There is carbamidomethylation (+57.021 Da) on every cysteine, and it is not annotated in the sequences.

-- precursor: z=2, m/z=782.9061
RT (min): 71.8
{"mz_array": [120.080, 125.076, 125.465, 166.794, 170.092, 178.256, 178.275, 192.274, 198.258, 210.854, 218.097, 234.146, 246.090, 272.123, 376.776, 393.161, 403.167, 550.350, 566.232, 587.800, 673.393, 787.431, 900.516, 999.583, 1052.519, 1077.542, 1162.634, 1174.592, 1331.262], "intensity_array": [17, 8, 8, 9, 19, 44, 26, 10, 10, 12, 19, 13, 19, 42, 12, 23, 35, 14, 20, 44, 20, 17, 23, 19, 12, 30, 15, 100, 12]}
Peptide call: (carb)-LDMYVLNPVKDSK 0.85
Modified residues: carbamylation on the N-terminus
Calculated mass: 1563.7967 Da
Share of listed intensity explained: 31%
Bonds covered: 7 of 12
Protein match: Microtubule-associated protein 1A (Map1a, Q9QYR6)
Position in protein: 198-210
Residues whose order the peaks leave open: L1-D2, P8-D11, S12-K13
Identified fragments: b2 at 272.123, b3 at 403.167, y8 at 900.516, b4 at 566.232, y6 at 673.393, y9 at 999.583, y7 at 787.431, y10 at 1162.634, y2 at 234.146

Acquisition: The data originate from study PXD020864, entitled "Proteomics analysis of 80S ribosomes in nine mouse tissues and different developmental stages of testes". Organism of origin: Mus musculus. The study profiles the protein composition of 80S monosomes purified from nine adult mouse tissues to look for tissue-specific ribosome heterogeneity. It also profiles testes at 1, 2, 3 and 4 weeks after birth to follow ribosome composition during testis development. Recorded for this sample: material: brain; time: adult; extract: 80S ribosome (monosome) proteins. The digest was prepared with trypsin. Instrument: Orbitrap Fusion Lumos (fragmentation by HCD).